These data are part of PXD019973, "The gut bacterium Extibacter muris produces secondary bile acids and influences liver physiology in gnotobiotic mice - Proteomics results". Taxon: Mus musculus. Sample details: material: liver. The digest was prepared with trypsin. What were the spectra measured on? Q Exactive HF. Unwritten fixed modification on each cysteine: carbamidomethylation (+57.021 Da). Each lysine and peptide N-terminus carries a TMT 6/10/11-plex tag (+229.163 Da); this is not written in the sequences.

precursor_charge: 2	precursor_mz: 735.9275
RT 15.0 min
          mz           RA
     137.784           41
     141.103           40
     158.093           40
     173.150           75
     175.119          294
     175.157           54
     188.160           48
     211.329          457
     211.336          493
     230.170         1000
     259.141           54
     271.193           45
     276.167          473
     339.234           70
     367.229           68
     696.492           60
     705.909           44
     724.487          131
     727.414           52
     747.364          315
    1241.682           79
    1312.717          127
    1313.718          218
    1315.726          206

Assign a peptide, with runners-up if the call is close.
{"HKPGSTETR": "98%"}

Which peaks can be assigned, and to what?
230.170 whole tag; 276.167 y2; 747.364 y7; 175.119 y1; 724.487 b2; 339.234 a1; 367.229 b1; 696.492 a2; 259.141 y2-NH3; 727.414 p-NH3++; 158.093 y1-NH3

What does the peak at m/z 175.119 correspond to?
Assignment for m/z 175.119: y1, i.e. the last residue (R), charge 1+.

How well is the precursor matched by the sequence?
The error is +3.3 ppm relative to the theoretical m/z of 735.9251.

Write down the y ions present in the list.
y1, y2 and y7.